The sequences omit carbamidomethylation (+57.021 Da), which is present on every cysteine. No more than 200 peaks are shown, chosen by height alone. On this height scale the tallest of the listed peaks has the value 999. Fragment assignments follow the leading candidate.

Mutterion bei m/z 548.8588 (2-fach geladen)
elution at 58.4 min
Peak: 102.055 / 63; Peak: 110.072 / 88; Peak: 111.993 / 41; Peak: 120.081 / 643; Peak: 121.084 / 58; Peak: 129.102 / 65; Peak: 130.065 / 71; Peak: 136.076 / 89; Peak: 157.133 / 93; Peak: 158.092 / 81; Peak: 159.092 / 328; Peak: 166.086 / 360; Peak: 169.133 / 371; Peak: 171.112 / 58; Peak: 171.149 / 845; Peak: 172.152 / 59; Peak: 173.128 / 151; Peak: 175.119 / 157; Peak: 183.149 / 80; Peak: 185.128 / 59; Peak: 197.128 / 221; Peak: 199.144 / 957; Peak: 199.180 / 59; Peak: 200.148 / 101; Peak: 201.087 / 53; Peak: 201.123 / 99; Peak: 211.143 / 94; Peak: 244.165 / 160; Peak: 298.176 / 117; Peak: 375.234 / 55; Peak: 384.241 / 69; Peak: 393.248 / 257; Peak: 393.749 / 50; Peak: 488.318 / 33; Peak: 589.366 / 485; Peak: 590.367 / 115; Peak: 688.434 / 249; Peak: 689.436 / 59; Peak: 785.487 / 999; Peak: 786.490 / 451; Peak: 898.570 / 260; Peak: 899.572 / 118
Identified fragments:
* 175.12 = y1
* 375.23 = y3
* 488.32 = y4
* 589.37 = y5
* 688.43 = y6
* 785.49 = y7
* 393.25 = y7++
* 898.57 = y8
* 199.14 = b2
* 158.09 = y1-NH3
* 384.24 = y7-H2O++
* 171.15 = a2
* 169.13 = int PV-CO
* 173.13 = int VT-CO
* 183.15 = int LP-CO
* 197.13 = int PV
* 201.12 = int VT
* 211.14 = int LP
* 298.18 = int PVT
* 172.15 = a2 isotope
* 200.15 = b2 isotope
* 393.75 = y7++ isotope
* 590.37 = y5 isotope
* 689.44 = y6 isotope
* 786.49 = y7 isotope
* 899.57 = y8 isotope
Peptide: VVLPVTLSLR, 99%
Mods: none
Chemical formula: C51H93N13O13
Error: +1.3 ppm
Bond coverage: 7 of 9
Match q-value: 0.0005
Observed mass: 1095.703 Da

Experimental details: Sample organism: Synechococcus elongatus PCC 7942 = FACHB-805. Experimental condition: strain: PCC 7942; material: isolated thylakoid membranes; genotype: wild type; medium: BG11; treatment: growth light (40 µmol photons m-2 s-1); time: 14 days. The sample was digested using trypsin. Recorded on Q Exactive.